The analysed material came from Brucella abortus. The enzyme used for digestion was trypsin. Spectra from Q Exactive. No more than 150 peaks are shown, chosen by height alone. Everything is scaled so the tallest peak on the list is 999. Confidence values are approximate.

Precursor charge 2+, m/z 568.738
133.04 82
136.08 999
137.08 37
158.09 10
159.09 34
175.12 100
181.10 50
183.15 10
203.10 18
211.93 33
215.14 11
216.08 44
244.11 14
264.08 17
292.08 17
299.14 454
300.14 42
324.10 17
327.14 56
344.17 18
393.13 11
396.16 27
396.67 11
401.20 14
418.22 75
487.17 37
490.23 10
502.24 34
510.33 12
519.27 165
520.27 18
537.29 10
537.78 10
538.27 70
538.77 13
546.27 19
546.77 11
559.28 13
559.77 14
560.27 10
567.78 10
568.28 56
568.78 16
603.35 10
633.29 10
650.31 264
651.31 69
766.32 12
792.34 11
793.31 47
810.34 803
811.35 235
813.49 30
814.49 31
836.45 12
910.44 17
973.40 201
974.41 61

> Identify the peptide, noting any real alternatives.
YYC(cam)MTGWR (99%)

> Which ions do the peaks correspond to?
- Imm-C(cam), 133.04
- Imm-Y, 136.08
- Imm-Y isotope, 137.08
- y1-NH3, 158.09
- Imm-W, 159.09
- y1, 175.12
- internal-GW, 244.11
- internal-C(cam)M-CO, 264.08
- internal-C(cam)M, 292.08
- a2, 299.14
- a2 isotope, 300.14
- internal-YC(cam), 324.10
- b2, 327.14
- y2-NH3, 344.17
- internal-C(cam)MT, 393.13
- y6-H2O(2+), 396.67
- y3-NH3, 401.20
- y3, 418.22
- b3, 487.17
- y4-NH3, 502.24
- y4, 519.27
- y4 isotope, 520.27
- y5-NH3, 633.29
- y5, 650.31
- y5 isotope, 651.31
- y6-H2O, 792.34
- y6-NH3, 793.31
- y6, 810.34
- y6 isotope, 811.35
- y7, 973.40
- y7 isotope, 974.41

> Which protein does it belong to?
aspartate transaminase (BruAb1_0922, Q57DJ8), residues 234 to 241.

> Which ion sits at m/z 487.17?
The ion at m/z 487.17 is b3, corresponding to the first 3 residues (YYC), charge 1+.

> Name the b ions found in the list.
b2 and b3.